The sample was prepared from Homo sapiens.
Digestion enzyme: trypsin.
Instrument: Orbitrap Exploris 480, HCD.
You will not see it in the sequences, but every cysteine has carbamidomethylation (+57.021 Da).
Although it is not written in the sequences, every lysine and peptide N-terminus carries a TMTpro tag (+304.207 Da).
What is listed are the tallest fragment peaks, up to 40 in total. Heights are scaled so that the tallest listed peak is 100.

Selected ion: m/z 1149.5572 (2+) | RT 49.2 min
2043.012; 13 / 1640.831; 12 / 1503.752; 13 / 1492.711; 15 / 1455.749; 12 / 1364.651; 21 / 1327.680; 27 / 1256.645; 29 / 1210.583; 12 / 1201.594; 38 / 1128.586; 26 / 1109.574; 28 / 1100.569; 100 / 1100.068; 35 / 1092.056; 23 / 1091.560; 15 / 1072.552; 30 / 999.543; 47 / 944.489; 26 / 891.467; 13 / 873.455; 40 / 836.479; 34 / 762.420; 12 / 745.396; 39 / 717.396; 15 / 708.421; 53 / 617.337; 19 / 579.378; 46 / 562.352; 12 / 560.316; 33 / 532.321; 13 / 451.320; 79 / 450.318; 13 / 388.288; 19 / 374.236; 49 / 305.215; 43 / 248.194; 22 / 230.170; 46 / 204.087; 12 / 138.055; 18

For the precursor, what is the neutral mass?
2297.100 Da, obtained as 2 × (m/z − 1.00728).

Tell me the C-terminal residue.
That is lysine (K).

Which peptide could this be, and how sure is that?
S[+79.9663]WGQQAQEYQEQK [firm]

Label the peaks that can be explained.
305.22 [tag ion]; 451.32 [y(1)]; 560.32 [b(2)-H3PO4]; 562.35 [y(2)-NH3]; 579.38 [y(2)]; 617.34 [b(3)-H3PO4]; 708.42 [y(3)]; 745.40 [b(4)-H3PO4]; 836.48 [y(4)]; 873.46 [b(5)-H3PO4]; 944.49 [b(6)-H3PO4]; 999.54 [y(5)]; 1072.55 [b(7)-H3PO4]; 1100.57 [precursor-H3PO4^2+]; 1128.59 [y(6)]; 1201.59 [b(8)-H3PO4]; 1256.65 [y(7)]; 1327.68 [y(8)]; 1364.65 [b(9)-H3PO4]; 1455.75 [y(9)]; 1492.71 [b(10)-H3PO4]; 1640.83 [y(11)]

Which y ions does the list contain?
y1, y2, y3, y4, y5, y6, y7, y8, y9 and y11.

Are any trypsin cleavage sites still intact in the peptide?
No site was missed.

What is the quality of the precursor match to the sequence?
The error is +1.0 ppm relative to the theoretical m/z of 1149.5560.

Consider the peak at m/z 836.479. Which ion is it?
The peak at m/z 836.479 is assigned to y(4), which represents the last 4 residues (QEQK), charge 1+.